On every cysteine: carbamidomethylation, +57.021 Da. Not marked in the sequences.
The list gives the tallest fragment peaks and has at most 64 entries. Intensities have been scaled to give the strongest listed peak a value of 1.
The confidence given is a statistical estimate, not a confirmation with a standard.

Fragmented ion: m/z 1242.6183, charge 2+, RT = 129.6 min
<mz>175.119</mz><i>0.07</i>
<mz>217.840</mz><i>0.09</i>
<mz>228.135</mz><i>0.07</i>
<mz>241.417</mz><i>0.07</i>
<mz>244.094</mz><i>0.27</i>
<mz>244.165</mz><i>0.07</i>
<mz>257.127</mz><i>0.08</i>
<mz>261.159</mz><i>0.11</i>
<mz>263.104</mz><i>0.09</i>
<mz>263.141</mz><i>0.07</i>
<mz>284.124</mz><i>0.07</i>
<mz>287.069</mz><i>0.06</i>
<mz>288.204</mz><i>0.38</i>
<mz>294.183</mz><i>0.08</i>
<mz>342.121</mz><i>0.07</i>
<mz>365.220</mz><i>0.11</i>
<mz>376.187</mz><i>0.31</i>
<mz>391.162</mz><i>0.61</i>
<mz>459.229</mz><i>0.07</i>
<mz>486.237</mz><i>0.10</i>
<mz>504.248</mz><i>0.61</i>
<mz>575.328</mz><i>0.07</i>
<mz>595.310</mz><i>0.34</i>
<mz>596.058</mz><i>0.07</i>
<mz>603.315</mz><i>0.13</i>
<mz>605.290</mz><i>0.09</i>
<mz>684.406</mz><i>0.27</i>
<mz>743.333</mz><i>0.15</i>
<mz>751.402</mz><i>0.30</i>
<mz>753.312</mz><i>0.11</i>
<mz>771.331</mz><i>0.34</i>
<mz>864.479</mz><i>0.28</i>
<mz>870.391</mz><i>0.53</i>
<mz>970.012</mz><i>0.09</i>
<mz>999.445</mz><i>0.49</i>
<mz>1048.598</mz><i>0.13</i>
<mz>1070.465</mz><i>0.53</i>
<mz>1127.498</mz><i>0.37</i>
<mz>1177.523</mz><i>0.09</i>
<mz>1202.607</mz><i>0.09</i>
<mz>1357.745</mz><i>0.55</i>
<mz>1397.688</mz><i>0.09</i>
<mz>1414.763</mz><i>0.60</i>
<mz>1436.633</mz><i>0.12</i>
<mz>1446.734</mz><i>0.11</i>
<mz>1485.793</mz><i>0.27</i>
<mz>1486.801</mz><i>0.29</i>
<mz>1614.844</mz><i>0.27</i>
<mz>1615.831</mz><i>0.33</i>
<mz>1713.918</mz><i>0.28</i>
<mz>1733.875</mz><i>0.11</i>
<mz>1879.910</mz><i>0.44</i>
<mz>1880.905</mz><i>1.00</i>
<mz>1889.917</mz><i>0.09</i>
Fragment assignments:
ion	m/z
y2 +FK	294.183
y3 +A	365.220
y5 +TE	595.310
y7 +GV	751.402
y8 +L	864.479
y10 +AI	1048.598
y13 +PPD	1357.745
y14 +G	1414.763
y15 +A	1485.793
y16 +E	1614.844
y17 +V	1713.918
b6	771.331
b7 +V	870.391
b8 +E	999.445
b9 +A	1070.465
b10 +G	1127.498
b13 +PPD	1436.633
b18	1889.917
b6-18	753.312
a6	743.333
internal-PDA	284.124
y15 isotope	1486.801
Best candidate: SSWWSHVEAGPPDAILGVTEAFK
Posterior probability: 99%
Runners-up: none
Modifications: none
Error: +4.0 ppm
From protein: Aspartate aminotransferase (NEMVEDRAFT_v1g86861, A7RMR5)
Precursor neutral mass: 2483.222 Da
Termini: one end was not made by the enzyme

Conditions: Sample: Nematostella vectensis. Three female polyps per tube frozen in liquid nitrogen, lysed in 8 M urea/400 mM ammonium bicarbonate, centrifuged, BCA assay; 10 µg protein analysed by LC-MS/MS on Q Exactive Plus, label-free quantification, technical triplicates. Proteins were cut into peptides with trypsin. Which fragmentation method? HCD.